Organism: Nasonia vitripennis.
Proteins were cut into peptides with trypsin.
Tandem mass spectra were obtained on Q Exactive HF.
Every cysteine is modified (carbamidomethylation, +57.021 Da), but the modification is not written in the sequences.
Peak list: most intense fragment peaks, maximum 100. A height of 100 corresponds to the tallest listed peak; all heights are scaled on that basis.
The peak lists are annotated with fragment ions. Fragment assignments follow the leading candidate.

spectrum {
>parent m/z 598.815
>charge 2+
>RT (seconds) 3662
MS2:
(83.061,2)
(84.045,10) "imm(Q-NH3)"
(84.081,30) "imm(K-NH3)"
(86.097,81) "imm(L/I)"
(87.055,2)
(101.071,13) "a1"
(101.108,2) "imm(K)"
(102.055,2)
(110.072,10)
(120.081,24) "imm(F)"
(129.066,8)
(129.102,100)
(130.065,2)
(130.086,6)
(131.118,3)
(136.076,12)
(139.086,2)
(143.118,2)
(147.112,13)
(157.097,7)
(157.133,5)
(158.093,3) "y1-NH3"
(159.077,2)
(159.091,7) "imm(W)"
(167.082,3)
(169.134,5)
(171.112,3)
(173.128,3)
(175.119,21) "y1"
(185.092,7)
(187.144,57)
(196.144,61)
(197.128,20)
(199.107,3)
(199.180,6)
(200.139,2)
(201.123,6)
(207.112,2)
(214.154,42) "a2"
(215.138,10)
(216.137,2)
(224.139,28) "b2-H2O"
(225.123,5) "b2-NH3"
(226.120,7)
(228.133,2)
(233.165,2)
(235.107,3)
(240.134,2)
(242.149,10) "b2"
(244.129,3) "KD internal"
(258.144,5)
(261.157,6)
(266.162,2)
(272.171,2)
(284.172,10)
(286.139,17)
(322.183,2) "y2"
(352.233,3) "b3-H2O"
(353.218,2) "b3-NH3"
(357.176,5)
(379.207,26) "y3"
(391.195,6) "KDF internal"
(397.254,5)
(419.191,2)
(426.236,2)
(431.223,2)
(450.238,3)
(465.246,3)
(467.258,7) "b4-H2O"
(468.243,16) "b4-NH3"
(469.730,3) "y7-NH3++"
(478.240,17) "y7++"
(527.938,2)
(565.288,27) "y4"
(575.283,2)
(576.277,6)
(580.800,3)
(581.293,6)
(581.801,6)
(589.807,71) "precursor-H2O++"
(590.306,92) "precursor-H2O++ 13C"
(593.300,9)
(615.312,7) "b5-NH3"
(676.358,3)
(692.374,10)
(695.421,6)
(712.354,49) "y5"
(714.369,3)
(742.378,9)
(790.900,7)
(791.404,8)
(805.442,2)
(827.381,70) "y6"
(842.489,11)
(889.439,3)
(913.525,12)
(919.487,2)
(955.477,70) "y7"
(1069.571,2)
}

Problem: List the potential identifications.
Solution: QIKDFWGFR
Chance of being right: 99%